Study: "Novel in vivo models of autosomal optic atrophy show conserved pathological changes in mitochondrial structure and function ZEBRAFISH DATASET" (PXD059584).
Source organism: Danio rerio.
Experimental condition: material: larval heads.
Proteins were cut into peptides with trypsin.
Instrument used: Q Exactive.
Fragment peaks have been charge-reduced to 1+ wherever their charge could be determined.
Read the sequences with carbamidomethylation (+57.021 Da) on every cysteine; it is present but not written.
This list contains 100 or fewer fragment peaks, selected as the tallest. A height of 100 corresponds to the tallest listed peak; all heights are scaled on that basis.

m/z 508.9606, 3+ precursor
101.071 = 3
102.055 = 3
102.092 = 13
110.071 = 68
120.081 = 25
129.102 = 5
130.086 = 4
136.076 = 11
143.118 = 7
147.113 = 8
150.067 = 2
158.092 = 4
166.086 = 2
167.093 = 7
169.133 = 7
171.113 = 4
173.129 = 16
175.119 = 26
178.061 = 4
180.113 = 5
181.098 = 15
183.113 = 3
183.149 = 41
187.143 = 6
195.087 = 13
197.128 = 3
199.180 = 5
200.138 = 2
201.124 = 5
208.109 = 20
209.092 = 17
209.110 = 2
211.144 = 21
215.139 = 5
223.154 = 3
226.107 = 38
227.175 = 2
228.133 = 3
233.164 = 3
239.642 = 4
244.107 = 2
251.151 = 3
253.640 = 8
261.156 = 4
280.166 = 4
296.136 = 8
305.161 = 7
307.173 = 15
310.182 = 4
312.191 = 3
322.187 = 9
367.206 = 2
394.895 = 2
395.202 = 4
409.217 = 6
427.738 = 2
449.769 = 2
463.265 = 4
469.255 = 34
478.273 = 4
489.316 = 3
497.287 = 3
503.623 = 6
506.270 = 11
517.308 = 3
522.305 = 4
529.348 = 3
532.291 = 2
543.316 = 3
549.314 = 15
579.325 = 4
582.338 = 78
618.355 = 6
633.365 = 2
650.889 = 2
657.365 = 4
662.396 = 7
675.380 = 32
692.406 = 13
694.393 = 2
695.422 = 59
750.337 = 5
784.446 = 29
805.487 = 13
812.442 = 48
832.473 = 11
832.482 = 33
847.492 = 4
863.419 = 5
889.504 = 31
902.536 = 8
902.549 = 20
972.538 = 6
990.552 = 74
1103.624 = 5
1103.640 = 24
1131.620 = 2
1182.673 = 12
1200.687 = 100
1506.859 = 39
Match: QPVPLTGHLLFFR
P(correct): 0.99
Chemical formula: C74H113N19O16
Mass error: -0.9 ppm
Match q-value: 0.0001
Species: Danio rerio
Explained peaks:
  101.071 a1
  110.071 Imm-H
  120.081 Imm-F
  158.092 y1-NH3
  167.093 internal GH-CO
  169.133 internal PV-CO
  175.119 y1
  183.149 internal PL-CO
  187.143 internal LT-CO
  195.087 internal GH
  197.128 internal PV
  199.180 internal LL-CO
  208.109 b2-H2O
  209.092 b2-NH3
  209.110 b2-H2O M+1
  211.144 internal PL
  215.139 internal LT
  223.154 internal HL-CO
  227.175 internal LL
  251.151 internal HL
  296.136 internal TGH
  305.161 y2-NH3
  307.173 b3-H2O
  312.191 internal PLT
  322.187 y2
  409.217 internal LTGH
  463.265 b9-H2O^2+
  469.255 y3
  506.270 internal PLTGH
  517.308 b5-H2O
  543.316 y9-H2O^2+
  582.338 y4
  618.355 b6-H2O
  675.380 b7-H2O
  695.422 y5
  812.442 b8-H2O
  832.482 y6
  889.504 y7
  972.538 y8-H2O
  990.552 y8
  1103.640 y9
  1182.673 y10-H2O
  1200.687 y10